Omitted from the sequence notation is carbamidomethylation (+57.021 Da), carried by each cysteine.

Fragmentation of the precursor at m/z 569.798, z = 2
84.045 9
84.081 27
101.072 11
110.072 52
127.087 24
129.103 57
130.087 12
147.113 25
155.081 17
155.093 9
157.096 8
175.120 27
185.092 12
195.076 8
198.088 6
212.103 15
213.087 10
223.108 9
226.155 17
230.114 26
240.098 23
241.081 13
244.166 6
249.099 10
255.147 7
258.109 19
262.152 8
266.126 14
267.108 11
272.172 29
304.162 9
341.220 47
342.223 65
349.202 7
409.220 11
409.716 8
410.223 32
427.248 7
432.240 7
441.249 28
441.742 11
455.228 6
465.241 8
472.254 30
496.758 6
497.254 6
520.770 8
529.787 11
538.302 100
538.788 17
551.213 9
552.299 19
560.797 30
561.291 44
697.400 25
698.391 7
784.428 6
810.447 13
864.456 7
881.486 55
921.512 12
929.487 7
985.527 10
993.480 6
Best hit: QEPSPKPNNK
Reliability: 99%
Modified residues: none; Elemental formula: C48H79N15O17; Calculated monoisotopic mass: 1137.5778 Da; Intensity explained: 40%; Backbone bonds with an ion: 5 of 9; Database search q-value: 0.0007; Protein match: Cleavage and polyadenylation specificity factor subunit 7 (CPSF7, Q8N684); Residues the ladder does not order: Q1-E2, P5-K6, P7-N9
Fragment matches:
mz,ion
129.103,y1-H2O+
881.486,y8+
561.291,prec-NH3++
472.254,y4+
560.797,prec-H2O++
441.249,y8++
84.081,immonium K-NH3
230.114,a2+
147.113,y1+
697.400,y6+
240.098,b2-H2O+
258.109,b2+
241.081,b2-NH3+
130.087,y1-NH3+
101.072,a1+
84.045,immonium E-H2O
432.240,y8-H2O++
864.456,y8-NH3+
349.202,y6++
784.428,y7+
496.758,y9-H2O++
497.254,y9-NH3++
455.228,y4-NH3+

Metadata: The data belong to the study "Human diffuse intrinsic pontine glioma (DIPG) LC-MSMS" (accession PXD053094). Source organism: Homo sapiens. Conditions of this sample: material: anti-Flag immunoprecipitate from whole-cell lysate; extract: Flag affinity pull-down, SDS-PAGE gel bands. The protease here was trypsin. For these measurements the instrument was Q Exactive HF and fragmentation was done by HCD.